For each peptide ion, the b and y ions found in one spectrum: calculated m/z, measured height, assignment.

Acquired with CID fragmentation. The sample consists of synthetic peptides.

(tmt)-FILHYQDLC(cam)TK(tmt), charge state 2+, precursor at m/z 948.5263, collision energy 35
[376.28,24] y_1
[377.24,38] b_1
[433.24,3] y_5++
[477.32,15] y_2
[490.32,65] b_2
[497.27,1] y_6++
[573.81,3] b_7++
[578.80,2] y_7++
[603.41,70] b_3
[630.35,9] b_8++
[637.35,25] y_3
[647.33,13] y_8++
[703.87,4] y_9++
[710.37,1] b_9++
[740.47,51] b_4
[750.44,100] y_4
[760.89,13] b_10++
[865.47,31] y_5
[903.53,36] b_5
[993.52,38] y_6
[1031.59,16] b_6
[1146.61,73] b_7
[1156.59,85] y_7
[1259.70,14] b_8
[1293.65,78] y_8
[1406.73,44] y_9
[1419.73,5] b_9
[1519.81,13] y_10
[1520.78,12] b_10

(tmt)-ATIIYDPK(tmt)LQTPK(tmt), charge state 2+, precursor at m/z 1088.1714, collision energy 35
[376.28,3] y_1
[402.26,6] b_2
[473.33,15] y_2
[515.34,13] b_3
[574.38,4] y_3
[628.42,16] b_4
[635.42,42] y_7++
[692.93,1] y_8++
[702.43,4] y_4
[774.46,2] y_9++
[791.49,9] b_5
[801.49,3] b_10++
[815.52,5] y_5
[831.01,2] y_10++
[852.01,5] b_11++
[887.55,1] y_11++
[906.51,98] b_6
[938.07,5] y_12++
[1172.78,1] y_6
[1269.83,100] y_7
[1360.82,3] b_8
[1384.86,8] y_8
[1473.91,4] b_9
[1547.92,10] y_9
[1601.97,5] b_10
[1661.00,5] y_10
[1703.01,6] b_11
[1774.09,1] y_11
[1875.14,1] y_12

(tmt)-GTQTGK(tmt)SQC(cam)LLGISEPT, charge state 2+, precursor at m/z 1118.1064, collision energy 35
[516.30,2] b_3
[617.35,1] b_4
[703.88,5] b_9++
[760.42,10] b_10++
[816.96,20] b_11++
[845.47,32] b_12++
[860.46,2] y_14++
[902.01,27] b_13++
[945.53,15] b_14++
[975.01,1] y_16++
[989.50,2] y_9
[1010.05,100] b_15++
[1031.62,4] b_6
[1058.58,8] b_16++
[1246.72,3] b_8
[1406.75,1] b_9
[1519.83,4] b_10
[1618.87,1] y_13
[1632.91,5] b_11
[1689.94,1] b_12
[1719.91,1] y_14
[1803.02,2] b_13
[1890.05,1] b_14

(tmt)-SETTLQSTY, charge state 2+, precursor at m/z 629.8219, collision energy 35
[283.13,10] y_2
[370.16,10] y_3
[446.24,2] b_2
[498.22,12] y_4
[547.29,10] b_3
[611.30,100] y_5
[648.34,2] b_4
[761.42,19] b_5
[889.48,29] b_6
[976.51,15] b_7

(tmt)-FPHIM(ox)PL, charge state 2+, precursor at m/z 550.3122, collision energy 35
[229.15,17] y_2
[362.72,13] b_4++
[376.19,7] y_3
[377.24,4] b_1
[436.24,100] b_5++
[474.29,1] b_2
[484.76,2] b_6++
[489.27,2] y_4
[611.35,13] b_3
[723.39,2] y_6
[724.43,15] b_4
[871.47,24] b_5

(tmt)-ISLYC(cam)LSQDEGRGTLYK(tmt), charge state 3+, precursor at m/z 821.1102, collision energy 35
[343.25,14] b_1
[376.28,18] y_1
[377.24,3] y_4++
[430.29,11] b_2
[512.31,16] y_7++
[539.34,16] y_2
[543.37,13] b_3
[576.83,80] y_8++
[634.35,3] y_9++
[652.42,11] y_3
[698.38,5] y_10++
[706.43,14] b_4
[741.89,20] y_11++
[753.47,6] y_4
[798.43,14] y_12++
[810.49,13] y_5
[826.42,5] b_12++
[854.93,2] b_13++
[866.46,13] b_5
[878.45,14] y_13++
[905.45,5] b_14++
[959.98,24] y_14++
[962.00,30] b_15++
[966.59,1] y_6
[979.55,14] b_6
[1016.52,15] y_15++
[1023.61,10] y_7
[1043.53,13] b_16++
[1060.04,74] y_16++
[1066.58,7] b_7
[1152.66,100] y_8
[1194.64,2] b_8
[1267.68,2] y_9
[1309.67,24] b_9
[1438.71,7] b_10
[1482.78,3] y_11

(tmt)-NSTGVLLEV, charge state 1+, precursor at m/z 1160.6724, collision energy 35
[344.21,2] b_1
[431.25,2] b_2
[532.29,8] b_3
[572.37,2] y_5
[589.31,18] b_4
[688.38,44] b_5
[801.47,61] b_6
[817.47,1] y_8
[914.55,67] b_7
[1043.59,100] b_8

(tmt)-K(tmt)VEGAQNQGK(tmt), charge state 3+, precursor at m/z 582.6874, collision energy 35
[188.64,1] y_1++
[217.15,2] y_2++
[281.18,3] y_3++
[294.22,10] b_1++
[338.20,3] y_4++
[343.75,14] b_2++
[376.28,26] y_1
[402.23,13] y_5++
[408.27,66] b_3++
[433.30,82] y_2
[436.78,15] b_4++
[437.75,5] y_6++
[466.26,5] y_7++
[472.30,33] b_5++
[530.78,45] y_8++
[536.33,100] b_6++
[561.36,82] y_3
[587.43,8] b_1
[593.35,52] b_7++
[657.38,68] b_8++
[675.40,47] y_4
[685.89,10] b_9++
[686.50,18] b_2
[803.46,10] y_5
[815.54,8] b_3
[872.56,6] b_4
[874.49,6] y_6
[931.52,16] y_7
[943.60,10] b_5
[1060.56,8] y_8
[1071.66,9] b_6
[1159.63,6] y_9
[1185.70,6] b_7

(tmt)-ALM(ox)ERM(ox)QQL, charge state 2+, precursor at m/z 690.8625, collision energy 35
[301.21,33] b_1
[414.29,33] b_2
[497.26,33] b_6++
[561.33,67] b_3
[625.32,100] b_8++

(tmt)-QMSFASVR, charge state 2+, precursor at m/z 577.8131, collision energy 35
[175.12,42] y_1
[274.19,6] y_2
[333.68,7] y_6++
[358.23,55] b_1
[361.22,8] y_3
[399.20,1] y_7++
[432.26,26] y_4
[489.27,43] b_2
[666.36,41] y_6
[723.37,83] b_4
[794.41,85] b_5
[797.40,100] y_7
[881.44,97] b_6
[980.51,53] b_7

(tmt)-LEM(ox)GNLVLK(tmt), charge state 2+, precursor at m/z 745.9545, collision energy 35
[376.28,100] y_1
[472.30,100] b_2
[489.36,100] y_2
[588.43,50] y_3

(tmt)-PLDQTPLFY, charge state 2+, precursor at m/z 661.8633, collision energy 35
[329.15,27] y_2
[440.31,8] b_2
[539.29,73] y_4
[555.33,4] b_3
[640.33,8] y_5
[683.39,12] b_4
[784.44,100] b_5
[994.58,100] b_7
[1141.65,8] b_8

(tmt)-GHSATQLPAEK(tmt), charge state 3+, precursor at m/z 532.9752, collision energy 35
[342.19,6] b_5++
[376.28,7] y_1
[462.76,46] b_7++
[505.32,25] y_2
[511.28,6] b_3
[546.80,9] b_9++
[576.36,25] y_3
[582.32,9] b_4
[611.32,6] b_10++
[655.87,1] y_10++
[673.41,100] y_4
[683.37,6] b_5
[786.49,9] y_5
[811.43,12] b_6
[924.51,44] b_7

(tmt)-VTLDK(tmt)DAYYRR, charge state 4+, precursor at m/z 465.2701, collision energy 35
[175.12,5] y_1
[247.65,1] y_3++
[329.24,5] b_1
[364.70,100] y_5++
[430.29,3] b_2
[439.24,1] y_8+++
[476.93,6] y_9+++
[494.28,3] y_3
[508.33,3] b_5++
[510.61,2] y_10+++
[543.37,4] b_3
[561.99,6] b_10+++
[565.84,87] b_6++
[600.84,2] y_7++
[601.36,6] b_7++
[657.35,2] y_4
[658.40,14] b_4
[682.89,3] b_8++
[764.43,1] b_9++
[765.42,1] y_10++